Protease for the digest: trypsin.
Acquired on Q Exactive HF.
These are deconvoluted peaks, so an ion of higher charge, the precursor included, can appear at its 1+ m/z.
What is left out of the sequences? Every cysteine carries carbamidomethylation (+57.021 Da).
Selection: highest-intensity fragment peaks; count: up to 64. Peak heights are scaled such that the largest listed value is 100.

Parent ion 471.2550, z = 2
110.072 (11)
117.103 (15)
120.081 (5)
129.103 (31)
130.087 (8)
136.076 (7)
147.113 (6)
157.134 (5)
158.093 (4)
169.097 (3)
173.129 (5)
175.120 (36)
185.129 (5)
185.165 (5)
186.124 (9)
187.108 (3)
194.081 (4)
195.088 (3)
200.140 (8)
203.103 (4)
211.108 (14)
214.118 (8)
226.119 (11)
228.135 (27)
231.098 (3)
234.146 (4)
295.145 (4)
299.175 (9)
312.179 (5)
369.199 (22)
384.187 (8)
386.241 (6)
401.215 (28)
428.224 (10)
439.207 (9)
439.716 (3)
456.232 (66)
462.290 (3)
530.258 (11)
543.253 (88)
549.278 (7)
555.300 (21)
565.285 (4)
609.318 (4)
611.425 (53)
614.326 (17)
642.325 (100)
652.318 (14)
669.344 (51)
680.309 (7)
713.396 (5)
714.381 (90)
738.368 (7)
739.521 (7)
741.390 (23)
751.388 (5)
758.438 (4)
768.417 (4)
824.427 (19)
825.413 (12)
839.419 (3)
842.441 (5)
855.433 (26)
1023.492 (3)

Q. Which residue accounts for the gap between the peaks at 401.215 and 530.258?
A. The spacing comes out at 129.043. That corresponds to glutamate (E), residue mass 129.043.

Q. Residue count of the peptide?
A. Peptide length = 8 residues.

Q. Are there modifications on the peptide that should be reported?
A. No, nothing to report.

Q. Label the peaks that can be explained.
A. 175.120 [y1], 401.215 [y3], 530.258 [y4], 714.381 [y6], 842.441 [y7], 228.135 [b2], 299.175 [b3], 158.093 [y1-NH3], 384.187 [y3-NH3], 824.427 [y7-H2O], 825.413 [y7-NH3], 211.108 [b2-NH3], 200.140 [a2]

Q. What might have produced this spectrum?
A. VQALEPER, 99%

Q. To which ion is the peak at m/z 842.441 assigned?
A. Peak m/z 842.441 -> y7: the last 7 residues (QALEPER), charge 1+.

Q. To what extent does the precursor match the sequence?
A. m/z calculated: 471.2562. Resulting error: -2.5 ppm.